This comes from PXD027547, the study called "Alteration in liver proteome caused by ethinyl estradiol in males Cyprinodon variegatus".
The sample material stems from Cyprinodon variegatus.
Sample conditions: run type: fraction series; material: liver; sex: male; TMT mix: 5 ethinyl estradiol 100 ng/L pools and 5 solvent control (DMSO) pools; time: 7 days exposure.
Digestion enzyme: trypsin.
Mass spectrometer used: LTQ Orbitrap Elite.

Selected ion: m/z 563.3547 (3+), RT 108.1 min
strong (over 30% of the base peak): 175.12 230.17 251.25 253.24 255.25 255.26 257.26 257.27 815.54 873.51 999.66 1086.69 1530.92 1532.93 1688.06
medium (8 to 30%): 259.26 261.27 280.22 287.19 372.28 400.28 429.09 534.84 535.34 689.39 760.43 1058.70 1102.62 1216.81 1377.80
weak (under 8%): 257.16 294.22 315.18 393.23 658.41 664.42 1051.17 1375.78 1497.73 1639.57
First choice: [+229.1629]-K[+229.1629]LDLASLQSVR
Est. probability: 0.99
Molecular formula: C69[13C]8H136N18[15N]2O21 | Calculated monoisotopic mass: 1687.0398 Da | Precursor error: +1.5 ppm | Matched intensity: 33% | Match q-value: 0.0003 | From protein: Retinol dehydrogenase 12-like (A0A3Q2E8M3) | Residues: 105-115
Peak labels:
m/z 175.12: y1
m/z 689.39: y6
m/z 760.43: y7
m/z 873.51: y8
m/z 294.22: b1^2
m/z 815.54: b3
m/z 999.66: b5
m/z 1086.69: b6
m/z 664.42: b8^2
m/z 257.16: y2-NH3
m/z 534.84: b6-H2O^2
m/z 1058.70: a6
m/z 230.17: cleaved tag